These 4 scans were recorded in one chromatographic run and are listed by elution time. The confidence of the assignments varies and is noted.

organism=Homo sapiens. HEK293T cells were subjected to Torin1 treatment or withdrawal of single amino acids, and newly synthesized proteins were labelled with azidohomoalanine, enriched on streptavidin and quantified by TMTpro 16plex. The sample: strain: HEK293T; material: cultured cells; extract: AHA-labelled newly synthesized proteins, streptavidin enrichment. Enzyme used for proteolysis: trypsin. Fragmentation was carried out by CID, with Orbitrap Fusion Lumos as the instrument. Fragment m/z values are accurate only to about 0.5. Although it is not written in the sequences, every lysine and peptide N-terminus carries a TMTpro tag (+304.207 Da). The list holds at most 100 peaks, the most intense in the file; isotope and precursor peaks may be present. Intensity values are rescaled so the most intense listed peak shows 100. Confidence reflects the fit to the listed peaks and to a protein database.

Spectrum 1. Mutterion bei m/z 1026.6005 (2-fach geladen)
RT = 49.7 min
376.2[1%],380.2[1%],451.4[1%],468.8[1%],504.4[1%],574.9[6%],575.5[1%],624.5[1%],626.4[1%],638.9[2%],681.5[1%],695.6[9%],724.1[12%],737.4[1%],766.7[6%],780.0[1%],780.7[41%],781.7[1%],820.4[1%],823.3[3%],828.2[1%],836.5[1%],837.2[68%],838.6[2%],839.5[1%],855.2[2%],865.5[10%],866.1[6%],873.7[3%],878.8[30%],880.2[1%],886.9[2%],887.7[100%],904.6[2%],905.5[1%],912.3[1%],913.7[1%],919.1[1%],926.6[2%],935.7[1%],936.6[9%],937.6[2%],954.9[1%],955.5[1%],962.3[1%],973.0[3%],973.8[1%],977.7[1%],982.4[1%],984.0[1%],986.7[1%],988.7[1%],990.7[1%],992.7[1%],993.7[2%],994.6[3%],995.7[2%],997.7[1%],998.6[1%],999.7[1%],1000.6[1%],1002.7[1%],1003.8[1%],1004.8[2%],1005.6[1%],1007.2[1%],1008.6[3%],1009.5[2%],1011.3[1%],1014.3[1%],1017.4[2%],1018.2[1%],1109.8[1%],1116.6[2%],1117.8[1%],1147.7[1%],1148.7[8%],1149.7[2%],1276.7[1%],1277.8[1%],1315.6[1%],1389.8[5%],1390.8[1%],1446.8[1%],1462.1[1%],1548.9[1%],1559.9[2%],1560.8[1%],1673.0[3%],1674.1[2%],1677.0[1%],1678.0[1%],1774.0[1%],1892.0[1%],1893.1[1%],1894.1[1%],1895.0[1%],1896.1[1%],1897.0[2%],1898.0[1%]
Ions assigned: {"1116.6": "y10", "936.6": "b4", "1148.7": "b6 +PD", "638.9": "b7 2+ +Q", "1389.8": "b8 +I", "695.6": "b8 2+", "724.1": "b9 2+ +G", "1559.9": "b10 +I", "780.7": "b10 2+", "1673.0": "b11 +I", "837.2": "b11 2+", "887.7": "b12 2+ +T", "878.8": "b12-H2O 2+", "937.6": "b4 isotope", "1117.8": "y10 isotope", "1149.7": "b6 isotope", "1390.8": "b8 isotope", "1560.8": "b10 isotope", "1674.1": "b11 isotope"}
Potential peptides:
1. AGAKPDQIGIITPY | 99%
Share of listed intensity explained: 72%
Source protein: Regulator of nonsense transcripts 1 (UPF1, Q92900)
Taxon: Homo sapiens
Precursor neutral mass: 2051.186 Da

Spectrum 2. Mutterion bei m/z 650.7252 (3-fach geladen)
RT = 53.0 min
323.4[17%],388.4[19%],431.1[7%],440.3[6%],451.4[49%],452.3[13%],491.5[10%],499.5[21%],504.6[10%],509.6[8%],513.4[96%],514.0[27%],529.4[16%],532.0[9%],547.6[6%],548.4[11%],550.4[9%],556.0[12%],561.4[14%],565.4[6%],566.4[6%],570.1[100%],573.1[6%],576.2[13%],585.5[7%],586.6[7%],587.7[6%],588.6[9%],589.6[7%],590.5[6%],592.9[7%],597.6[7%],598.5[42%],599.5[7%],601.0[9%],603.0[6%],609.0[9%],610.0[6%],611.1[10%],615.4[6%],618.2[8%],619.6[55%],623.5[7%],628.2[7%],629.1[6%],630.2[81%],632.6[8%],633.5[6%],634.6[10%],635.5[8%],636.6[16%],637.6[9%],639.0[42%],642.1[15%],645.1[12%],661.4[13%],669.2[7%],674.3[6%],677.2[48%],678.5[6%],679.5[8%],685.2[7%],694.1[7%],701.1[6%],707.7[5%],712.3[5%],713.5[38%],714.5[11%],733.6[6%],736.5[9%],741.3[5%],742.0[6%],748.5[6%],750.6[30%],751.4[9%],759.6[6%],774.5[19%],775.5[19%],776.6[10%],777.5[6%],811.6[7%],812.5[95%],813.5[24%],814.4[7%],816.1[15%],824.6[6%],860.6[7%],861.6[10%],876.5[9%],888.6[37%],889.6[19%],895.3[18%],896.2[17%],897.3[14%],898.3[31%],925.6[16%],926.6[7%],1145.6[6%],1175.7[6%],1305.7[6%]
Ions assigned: {"451.4": "y1 +K", "598.5": "y2 +F", "713.5": "y3 +D", "812.5": "y4 +V", "925.6": "y5 +I", "532.0": "y6 2+ +H", "491.5": "b2 +SV", "661.4": "b4 +VA", "774.5": "b5 +I", "888.6": "b6 +N", "513.4": "b7 2+ +H", "570.1": "b8 2+ +I", "619.6": "b9 2+ +V", "677.2": "b10 2+ +D", "750.6": "b11 2+ +F", "452.3": "y1 isotope", "599.5": "y2 isotope", "714.5": "y3 isotope", "813.5": "y4 isotope", "889.6": "b6 isotope", "926.6": "y5 isotope"}
Potential peptides:
1. SVVAINHIVDFK | 99%
Share of listed intensity explained: 47%
Source protein: Ribonuclease P protein subunit p30 (RPP30, P78346)
Taxon: Homo sapiens
Precursor neutral mass: 1949.154 Da

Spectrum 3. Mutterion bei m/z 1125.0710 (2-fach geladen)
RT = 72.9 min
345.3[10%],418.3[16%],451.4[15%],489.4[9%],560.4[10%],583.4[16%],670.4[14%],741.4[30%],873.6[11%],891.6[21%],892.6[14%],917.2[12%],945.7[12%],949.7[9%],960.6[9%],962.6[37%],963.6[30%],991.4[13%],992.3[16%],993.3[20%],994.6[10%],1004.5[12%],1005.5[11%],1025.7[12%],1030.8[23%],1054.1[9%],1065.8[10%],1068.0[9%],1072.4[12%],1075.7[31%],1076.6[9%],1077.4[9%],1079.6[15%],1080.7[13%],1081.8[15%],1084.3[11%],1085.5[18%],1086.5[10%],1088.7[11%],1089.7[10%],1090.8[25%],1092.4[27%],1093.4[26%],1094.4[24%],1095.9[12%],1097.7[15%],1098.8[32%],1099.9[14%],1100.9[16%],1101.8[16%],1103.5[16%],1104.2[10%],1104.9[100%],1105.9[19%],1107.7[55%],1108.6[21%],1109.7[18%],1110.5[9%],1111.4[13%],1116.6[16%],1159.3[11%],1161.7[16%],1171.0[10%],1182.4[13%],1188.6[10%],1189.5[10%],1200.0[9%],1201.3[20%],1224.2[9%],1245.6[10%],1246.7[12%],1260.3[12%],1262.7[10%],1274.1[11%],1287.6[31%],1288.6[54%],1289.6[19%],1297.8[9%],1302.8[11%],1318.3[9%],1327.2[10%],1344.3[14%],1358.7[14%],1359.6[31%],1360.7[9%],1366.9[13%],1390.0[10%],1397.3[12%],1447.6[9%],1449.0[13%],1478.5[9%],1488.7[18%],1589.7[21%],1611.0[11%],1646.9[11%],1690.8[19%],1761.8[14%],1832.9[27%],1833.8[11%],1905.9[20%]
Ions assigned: {"345.3": "y3 +GIR", "1004.5": "y8", "1287.6": "y11 +PGE", "1358.7": "y12 +A", "418.3": "b1 +L", "489.4": "b2 +A", "560.4": "b3 +A", "891.6": "b6 +TTE", "962.6": "b7 +A", "1245.6": "b10 +PGE", "873.6": "b6-H2O", "892.6": "b6 isotope"}
Potential peptides:
1. LAATTEAPGEYFFSDGIR | 85%
Share of listed intensity explained: 12%
Source protein: Inosine-5'-monophosphate dehydrogenase 2 (IMPDH2, P12268)
Taxon: Homo sapiens
Precursor neutral mass: 2248.127 Da

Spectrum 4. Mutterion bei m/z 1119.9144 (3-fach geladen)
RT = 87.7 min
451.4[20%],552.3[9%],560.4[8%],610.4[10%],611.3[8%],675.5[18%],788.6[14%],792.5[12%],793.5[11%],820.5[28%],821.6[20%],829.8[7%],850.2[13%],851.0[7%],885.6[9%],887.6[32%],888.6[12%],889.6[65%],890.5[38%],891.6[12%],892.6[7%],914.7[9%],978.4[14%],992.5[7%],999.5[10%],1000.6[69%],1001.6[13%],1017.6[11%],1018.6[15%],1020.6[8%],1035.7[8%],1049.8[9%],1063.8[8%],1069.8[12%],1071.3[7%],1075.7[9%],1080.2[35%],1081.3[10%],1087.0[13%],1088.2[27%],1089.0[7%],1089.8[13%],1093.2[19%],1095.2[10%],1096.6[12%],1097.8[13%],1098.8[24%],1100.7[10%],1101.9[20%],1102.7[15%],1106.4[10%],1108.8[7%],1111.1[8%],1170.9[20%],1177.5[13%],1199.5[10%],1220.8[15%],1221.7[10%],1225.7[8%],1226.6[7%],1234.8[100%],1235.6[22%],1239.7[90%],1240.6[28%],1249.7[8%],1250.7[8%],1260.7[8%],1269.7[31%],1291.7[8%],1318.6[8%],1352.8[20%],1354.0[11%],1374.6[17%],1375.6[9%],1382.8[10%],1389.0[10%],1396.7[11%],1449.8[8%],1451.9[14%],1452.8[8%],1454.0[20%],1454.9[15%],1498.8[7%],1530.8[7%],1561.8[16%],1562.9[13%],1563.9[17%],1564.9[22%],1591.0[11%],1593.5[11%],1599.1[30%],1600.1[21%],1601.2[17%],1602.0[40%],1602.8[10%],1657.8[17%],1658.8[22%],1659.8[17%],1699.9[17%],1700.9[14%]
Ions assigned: {"451.4": "y1 +K", "792.5": "y4 +PED", "889.6": "y5 +P", "1017.6": "y7 +GA", "1260.7": "y9 +NE", "1561.8": "y11 +WN[Deamidated]", "1658.8": "y12 +P", "829.8": "y12 2+", "1020.6": "y15 2+ +MLH", "1220.8": "y19 2+", "1374.6": "y22 2+ +PIP", "610.4": "b3 +GFT", "820.5": "b5 +PI", "1075.7": "b8 +PGT", "850.2": "b13 2+", "1106.4": "b17 2+", "1199.5": "b19 2+ +EG", "1234.8": "b20 2+ +A", "1454.0": "b24 2+", "1000.6": "y7-NH3", "1225.7": "b20-H2O 2+", "999.5": "y7-H2O or y24 3+", "1170.9": "b18 2+ or b9-H2O", "890.5": "y5 isotope", "1001.6": "y7-NH3 isotope", "1562.9": "y11 isotope", "1659.8": "y12 isotope"}
Potential peptides:
1. GFTPIPGTIEMLHPWN[Deamidated]NEGAPPEDK at M+1 | 75%
2. GFTPIPGTIEMLHPWNN[Deamidated]EGAPPEDK at M+1 | 10%
Source protein: Desmoglein-2 (DSG2, Q14126)
Taxon: Homo sapiens
Precursor neutral mass: 3356.721 Da (M+1 peak)